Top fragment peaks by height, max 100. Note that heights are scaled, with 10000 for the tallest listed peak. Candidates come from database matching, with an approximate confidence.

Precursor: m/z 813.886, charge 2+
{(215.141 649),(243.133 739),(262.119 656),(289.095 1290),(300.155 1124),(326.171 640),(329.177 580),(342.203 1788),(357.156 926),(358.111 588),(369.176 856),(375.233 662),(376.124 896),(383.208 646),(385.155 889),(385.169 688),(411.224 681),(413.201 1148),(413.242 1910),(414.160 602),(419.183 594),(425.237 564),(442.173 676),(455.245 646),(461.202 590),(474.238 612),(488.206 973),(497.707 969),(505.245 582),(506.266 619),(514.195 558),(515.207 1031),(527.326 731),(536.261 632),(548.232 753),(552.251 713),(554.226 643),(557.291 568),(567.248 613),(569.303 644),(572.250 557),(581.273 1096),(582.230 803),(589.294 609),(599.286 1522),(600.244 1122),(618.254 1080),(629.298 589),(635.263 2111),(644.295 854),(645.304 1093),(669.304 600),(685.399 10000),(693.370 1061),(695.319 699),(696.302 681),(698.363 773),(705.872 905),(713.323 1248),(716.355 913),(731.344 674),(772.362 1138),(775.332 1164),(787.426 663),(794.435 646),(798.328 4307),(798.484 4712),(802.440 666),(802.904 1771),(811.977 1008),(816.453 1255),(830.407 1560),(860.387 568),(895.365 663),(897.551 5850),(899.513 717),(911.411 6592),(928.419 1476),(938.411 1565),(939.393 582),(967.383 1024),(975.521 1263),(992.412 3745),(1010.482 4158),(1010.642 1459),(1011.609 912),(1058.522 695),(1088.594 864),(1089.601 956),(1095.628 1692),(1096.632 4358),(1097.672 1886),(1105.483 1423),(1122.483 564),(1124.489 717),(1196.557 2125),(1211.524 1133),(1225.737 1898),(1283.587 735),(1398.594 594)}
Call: ELTSWVIYSEEDR
Estimated confidence: 0.99
Mods: none | Calculated mass: 1625.7573 Da | Share of listed intensity explained: 21% | Backbone bonds with an ion: 9 of 12 | Observed mass: 1625.757 Da
Ions assigned: a2 (215.141); b2 (243.133); b3-H2O (326.171); b4-H2O (413.201); y3 (419.183); y4 (548.232); b5-H2O (599.286); y5 (635.263); b6-H2O (698.363); b6 (716.355); y6 (798.328); y7 (911.411); y8 (1010.482); y9 (1196.557); y10 (1283.587)
Probably mixed in: EIC[+57.0215]QSIVIPNVSLR, 2+, precursor 814.45. Ions: y3 (375.233); b5 (618.254); y6 (685.399); y7 (798.484); b7 (830.407); y8 (897.551); y10 (1097.672)

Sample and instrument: Sample origin: Arabidopsis thaliana. Conditions of this sample: extract: IgG bead affinity purification, in-gel tryptic digest. Protein cleavage by trypsin. Source instrument: maXis.